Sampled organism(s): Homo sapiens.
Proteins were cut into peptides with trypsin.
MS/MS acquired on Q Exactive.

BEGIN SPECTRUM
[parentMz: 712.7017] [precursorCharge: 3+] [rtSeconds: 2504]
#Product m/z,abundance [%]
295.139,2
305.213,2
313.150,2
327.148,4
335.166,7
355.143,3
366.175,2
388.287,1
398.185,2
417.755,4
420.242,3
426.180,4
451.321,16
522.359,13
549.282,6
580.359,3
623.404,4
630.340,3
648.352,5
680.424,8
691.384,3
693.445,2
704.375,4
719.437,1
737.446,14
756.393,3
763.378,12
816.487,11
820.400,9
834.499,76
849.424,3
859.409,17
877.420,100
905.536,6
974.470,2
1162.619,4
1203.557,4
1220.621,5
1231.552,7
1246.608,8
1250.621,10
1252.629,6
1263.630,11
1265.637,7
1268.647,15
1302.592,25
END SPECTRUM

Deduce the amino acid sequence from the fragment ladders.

For precursor m/z 712.7017 and charge 3+: neutral mass 2135.083 Da.

The y series is read from the C-terminus and starts from water plus a proton (19.018):
y1 451.321: +432.303 = K(+304.21)
y2 522.359: +71.038 = A
y3 623.404: +101.045 = T
y4 680.424: +57.020 = G
y5 737.446: +57.022 = G
y6 834.499: +97.053 = P
y7 905.536: +71.037 = A
y9 1162.619: +257.083 = tentatively C(+57.02) + P, or E + Q, order unknown
Gap from the last y ion to MH+: 973.47 = a gap of unknown composition

The b ladder begins at 1.007 (a proton) and is read from the N-terminus:
b1 420.242: +419.235 = D with the terminal +304.21
b2 549.282: +129.040 = E
b3 648.352: +99.070 = V
b4 763.378: +115.026 = D
b5 820.400: +57.022 = G
b6 877.420: +57.020 = G
b7 974.470: +97.050 = P
b9 1231.552: +257.082 = tentatively C(+57.02) + P, or E + Q, order unknown
b10 1302.592: +71.040 = A

From these steps alone: (+304.21)-DEVDGGP[257.082]APGGTAK(+304.21).

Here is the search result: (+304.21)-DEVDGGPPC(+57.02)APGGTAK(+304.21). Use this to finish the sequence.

PC(+57.02) weighs 257.083, for the gap of 257.082.
Total: 2135.081 Da calculated, 2135.083 Da from the precursor.

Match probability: 99%
Ions assigned: y1 +K(+304.21) at 451.321, y2 +A at 522.359, y3 +T at 623.404, y4 +G at 680.424, y5 +G at 737.446, y6 +P at 834.499, y6(2+) at 417.755, y7 +A at 905.536, y9 +PC(+57.02) at 1162.619, y10(2+) +P at 630.340, b1 +(+304.21)-D at 420.242, b2 +E at 549.282, b3 +V at 648.352, b4 +D at 763.378, b5 +G at 820.400, b6 +G at 877.420, b7 +P at 974.470, b9 +PC(+57.02) at 1231.552, b10 +A at 1302.592, y5-H2O at 719.437, y6-H2O at 816.487, b6-H2O at 859.409, a6 at 849.424, a9 at 1203.557, int. PGGT at 313.150, int. PPC(+57.02) at 355.143, int. PPC(+57.02)A at 426.180, intact tag at 305.213